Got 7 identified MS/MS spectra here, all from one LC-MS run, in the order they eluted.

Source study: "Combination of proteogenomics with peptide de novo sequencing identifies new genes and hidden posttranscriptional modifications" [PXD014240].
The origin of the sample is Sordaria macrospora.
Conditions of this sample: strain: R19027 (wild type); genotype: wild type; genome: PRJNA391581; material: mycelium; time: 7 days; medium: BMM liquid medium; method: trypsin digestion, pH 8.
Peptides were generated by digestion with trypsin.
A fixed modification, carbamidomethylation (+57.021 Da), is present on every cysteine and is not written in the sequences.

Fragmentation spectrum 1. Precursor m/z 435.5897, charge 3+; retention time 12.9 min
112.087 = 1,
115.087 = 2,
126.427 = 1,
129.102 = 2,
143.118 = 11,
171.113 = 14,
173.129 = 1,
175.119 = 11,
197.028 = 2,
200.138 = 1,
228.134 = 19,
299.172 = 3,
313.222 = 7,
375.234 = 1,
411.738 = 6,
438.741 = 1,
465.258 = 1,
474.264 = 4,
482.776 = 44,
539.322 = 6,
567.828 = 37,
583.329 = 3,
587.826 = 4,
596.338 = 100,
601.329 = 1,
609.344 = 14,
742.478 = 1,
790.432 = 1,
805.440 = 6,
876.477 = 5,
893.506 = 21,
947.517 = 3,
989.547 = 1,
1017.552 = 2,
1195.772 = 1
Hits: {"LGGLAAGRPHSLR": "high"}
Precursor error: -0.0 ppm
Organism: Sordaria macrospora
Fragment matches:
y1	175.119
y3	375.234
y5	609.344
y7^2	411.738
y8	893.506
y9^2	482.776
y10^2	539.322
y11^2	567.828
y12^2	596.338
b2	171.113
b3	228.134
b11	1017.552
y7-NH3	805.440
y8-NH3	876.477
y8-NH3^2	438.741
y9-NH3	947.517
y9-NH3^2	474.264
y12-NH3^2	587.826
a2	143.118
a3	200.138
int(GGLA)	299.172
Imm-R-NH3	112.087

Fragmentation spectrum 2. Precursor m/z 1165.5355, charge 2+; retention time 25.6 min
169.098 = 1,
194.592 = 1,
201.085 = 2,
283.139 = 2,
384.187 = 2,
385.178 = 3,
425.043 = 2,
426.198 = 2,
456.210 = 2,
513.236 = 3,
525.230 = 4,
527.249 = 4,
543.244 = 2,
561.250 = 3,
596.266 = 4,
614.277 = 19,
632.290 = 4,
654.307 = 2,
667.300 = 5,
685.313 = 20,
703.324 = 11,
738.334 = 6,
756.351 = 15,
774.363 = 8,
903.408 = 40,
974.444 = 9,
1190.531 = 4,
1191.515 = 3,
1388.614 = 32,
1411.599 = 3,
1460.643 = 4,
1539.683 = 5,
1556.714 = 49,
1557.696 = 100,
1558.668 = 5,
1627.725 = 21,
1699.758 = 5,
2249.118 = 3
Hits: {"AASATETAAPAPTSEAPAEQESDK": "fairly high"}
Precursor error: +0.3 ppm
Organism: Sordaria macrospora
Fragment matches:
y8	903.408
y9	974.444
y11	1190.531
y13	1388.614
y15	1556.714
y16	1627.725
b7	632.290
b8	703.324
b9	774.363
y15-NH3	1539.683
b4-H2O	283.139
b5-H2O	384.187
b6-H2O	513.236
b7-H2O	614.277
b8-H2O	685.313
b9-H2O	756.351
int(AP)	169.098
int(EA)	201.085
int(PAEQ)	426.198

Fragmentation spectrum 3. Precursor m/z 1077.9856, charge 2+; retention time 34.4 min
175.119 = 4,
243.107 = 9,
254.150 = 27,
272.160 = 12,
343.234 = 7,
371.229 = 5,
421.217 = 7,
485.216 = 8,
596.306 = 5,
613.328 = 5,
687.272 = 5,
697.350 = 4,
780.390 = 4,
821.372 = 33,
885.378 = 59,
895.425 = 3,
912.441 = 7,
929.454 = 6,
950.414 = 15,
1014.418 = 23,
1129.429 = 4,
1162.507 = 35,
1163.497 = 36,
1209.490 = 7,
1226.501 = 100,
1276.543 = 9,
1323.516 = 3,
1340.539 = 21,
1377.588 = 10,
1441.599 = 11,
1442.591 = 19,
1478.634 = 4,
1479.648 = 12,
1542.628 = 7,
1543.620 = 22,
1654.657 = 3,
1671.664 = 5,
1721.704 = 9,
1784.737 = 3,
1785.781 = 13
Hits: {"ASLVNQTTNPDEPTSDYM[Oxidation]R": "high"}
Precursor error: +1.4 ppm
Organism: Sordaria macrospora
Fragment matches:
y1	175.119
y3	485.216
y5	687.272
y7	885.378
y8	1014.418
y10	1226.501
y11	1340.539
y12	1441.599
y13	1542.628
y15	1784.737
b3	272.160
b4	371.229
b6	613.328
y3-CH4SO	421.217
y7-CH4SO	821.372
y8-CH4SO	950.414
y11-CH4SO	1276.543
y11-NH3	1323.516
y12-CH4SO	1377.588
y13-CH4SO	1478.634
b3-H2O	254.150
b6-NH3	596.306
b7-NH3	697.350
b9-NH3	912.441
a4	343.234
int(NQ)	243.107

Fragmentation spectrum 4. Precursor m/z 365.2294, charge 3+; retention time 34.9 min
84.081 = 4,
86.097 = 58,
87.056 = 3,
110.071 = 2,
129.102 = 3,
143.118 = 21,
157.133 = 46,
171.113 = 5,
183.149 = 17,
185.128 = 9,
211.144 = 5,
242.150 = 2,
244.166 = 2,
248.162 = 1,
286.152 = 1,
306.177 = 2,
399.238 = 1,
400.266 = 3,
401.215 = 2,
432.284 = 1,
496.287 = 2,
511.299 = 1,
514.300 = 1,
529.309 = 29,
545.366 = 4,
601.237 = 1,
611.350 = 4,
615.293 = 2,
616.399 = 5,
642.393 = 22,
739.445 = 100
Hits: {"ALGLPIERPK": "high"}
Precursor error: +0.8 ppm
Organism: Sordaria macrospora
Fragment matches:
y2	244.166
y3	400.266
y4	529.309
y5	642.393
y6	739.445
b2	185.128
b3	242.150
y1-H2O	129.102
y4-H2O	511.299
a2	157.133
int(LG-CO)	143.118
int(LG)	171.113
int(LP-CO)	183.149
int(LP)	211.144
int(ER)	286.152
int(IER)	399.238
int(PIER)	496.287
Imm-K-NH3	84.081
Imm-L/I	86.097

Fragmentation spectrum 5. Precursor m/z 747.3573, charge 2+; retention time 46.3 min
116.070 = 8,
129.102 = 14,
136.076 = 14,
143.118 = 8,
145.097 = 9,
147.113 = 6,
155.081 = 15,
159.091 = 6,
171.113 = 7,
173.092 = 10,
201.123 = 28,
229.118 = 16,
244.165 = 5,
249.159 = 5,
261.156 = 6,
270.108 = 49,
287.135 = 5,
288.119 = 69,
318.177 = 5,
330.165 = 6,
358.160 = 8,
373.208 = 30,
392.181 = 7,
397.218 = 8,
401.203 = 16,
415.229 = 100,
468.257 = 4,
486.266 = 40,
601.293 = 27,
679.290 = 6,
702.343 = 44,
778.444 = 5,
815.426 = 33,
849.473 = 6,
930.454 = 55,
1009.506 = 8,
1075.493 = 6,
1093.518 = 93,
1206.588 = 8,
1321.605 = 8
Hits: {"ATDIYDLTDAPGGGK": "high"}
Precursor error: -3.0 ppm
Organism: Sordaria macrospora
Fragment matches:
y1	147.113
y3	261.156
y4	318.177
y5	415.229
y6	486.266
y7	601.293
y8	702.343
y9	815.426
y10	930.454
y11	1093.518
y12	1206.588
b2	173.092
b3	288.119
b4	401.203
b6	679.290
y1-H2O	129.102
b2-H2O	155.081
b3-H2O	270.108
a2	145.097
a4	373.208
int(DI-CO)	201.123
int(DI)	229.118
int(TDI)	330.165
int(DIY)	392.181
Imm-Y	136.076

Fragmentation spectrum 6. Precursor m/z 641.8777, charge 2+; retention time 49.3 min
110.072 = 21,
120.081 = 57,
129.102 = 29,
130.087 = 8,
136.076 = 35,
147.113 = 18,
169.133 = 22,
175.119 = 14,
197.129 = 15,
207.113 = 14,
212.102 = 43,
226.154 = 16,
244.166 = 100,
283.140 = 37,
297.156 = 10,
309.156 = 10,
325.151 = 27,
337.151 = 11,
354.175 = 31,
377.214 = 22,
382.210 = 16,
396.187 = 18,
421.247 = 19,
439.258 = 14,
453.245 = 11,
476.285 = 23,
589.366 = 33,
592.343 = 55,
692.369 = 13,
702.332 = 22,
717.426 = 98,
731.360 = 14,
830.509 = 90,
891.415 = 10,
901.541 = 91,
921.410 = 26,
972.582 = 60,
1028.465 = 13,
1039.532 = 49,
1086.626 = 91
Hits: {"VPNAAIQLVTTR": "high"}
Precursor error: +0.3 ppm
Organism: Sordaria macrospora
Fragment matches:
y1	175.119
y3	377.214
y4	476.285
y5	589.366
y6	717.426
y7	830.509
y8	901.541
y9	972.582
y10	1086.626
y11^2	592.343
b2	197.129
b4	382.210
b5	453.245
a2	169.133
int(PN)	212.102
int(PNA)	283.140
int(PNAA)	354.175

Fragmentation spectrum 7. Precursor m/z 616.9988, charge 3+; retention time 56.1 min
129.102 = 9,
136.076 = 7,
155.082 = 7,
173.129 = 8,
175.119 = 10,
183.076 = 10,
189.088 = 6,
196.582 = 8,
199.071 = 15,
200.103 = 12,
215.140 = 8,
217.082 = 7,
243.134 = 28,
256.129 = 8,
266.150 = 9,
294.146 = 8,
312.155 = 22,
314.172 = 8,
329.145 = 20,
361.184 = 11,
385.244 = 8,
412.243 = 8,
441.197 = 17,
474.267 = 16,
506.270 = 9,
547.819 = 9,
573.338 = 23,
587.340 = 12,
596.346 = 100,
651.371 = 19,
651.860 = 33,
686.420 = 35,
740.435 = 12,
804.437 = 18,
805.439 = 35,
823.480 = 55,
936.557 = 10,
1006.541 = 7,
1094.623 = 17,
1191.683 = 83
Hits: {"ESLEAQPGTLHLVLGER": "high"}
Precursor error: +0.2 ppm
Organism: Sordaria macrospora
Fragment matches:
y1	175.119
y3	361.184
y4	474.267
y5	573.338
y6	686.420
y7	823.480
y7^2	412.243
y8	936.557
y10	1094.623
y10^2	547.819
y11	1191.683
y11^2	596.346
b2	217.082
y11-H2O^2	587.340
y12-H2O^2	651.371
y12-NH3^2	651.860
b2-H2O	199.071
b3-H2O	312.155
b4-H2O	441.197
a2	189.088
int(PG)	155.082
int(AQ)	200.103
int(TL)	215.140
int(LE)	243.134
int(PGT)	256.129
int(LEA)	314.172
int(EAQ)	329.145
int(PGTLH)	506.270